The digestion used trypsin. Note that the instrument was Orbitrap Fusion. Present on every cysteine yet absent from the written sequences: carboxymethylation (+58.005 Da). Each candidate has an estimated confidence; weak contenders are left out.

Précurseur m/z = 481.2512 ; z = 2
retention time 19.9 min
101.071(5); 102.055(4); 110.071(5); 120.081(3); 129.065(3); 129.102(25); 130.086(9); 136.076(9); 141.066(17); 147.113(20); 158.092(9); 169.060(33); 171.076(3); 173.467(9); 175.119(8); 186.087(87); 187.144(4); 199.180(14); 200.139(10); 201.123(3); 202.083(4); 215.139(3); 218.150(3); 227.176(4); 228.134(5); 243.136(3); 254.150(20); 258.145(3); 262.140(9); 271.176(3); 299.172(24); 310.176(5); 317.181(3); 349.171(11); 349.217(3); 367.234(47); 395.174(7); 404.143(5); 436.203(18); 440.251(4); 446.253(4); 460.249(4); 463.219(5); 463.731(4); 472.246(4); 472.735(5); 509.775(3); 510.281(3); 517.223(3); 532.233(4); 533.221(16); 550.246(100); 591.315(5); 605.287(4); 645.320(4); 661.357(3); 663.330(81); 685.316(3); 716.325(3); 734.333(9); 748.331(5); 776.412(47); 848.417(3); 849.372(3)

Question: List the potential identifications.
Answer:
#1 ANLINSSDK: 0.99

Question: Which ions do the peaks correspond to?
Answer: y5+ (550.246), b2+ (186.087), y6+ (663.330), y7+ (776.412), b2-NH3+ (169.060), y1-H2O+ (129.102), b3+ (299.172), y1+ (147.113), y4+ (436.203), y5-NH3+ (533.221), internal-LI-CO (199.180), y3+ (349.171), internal-NL-CO (200.139), a2+ (158.092), y1-NH3+ (130.086), y2+ (262.140), precursor-NH3++ (472.735), internal-NL (228.134), internal-NSSD (404.143), y6-H2O+ (645.320), y5-H2O+ (532.233), internal-NS (202.083), internal-LI (227.176), precursor-H2O++ (472.246), a3+ (271.176)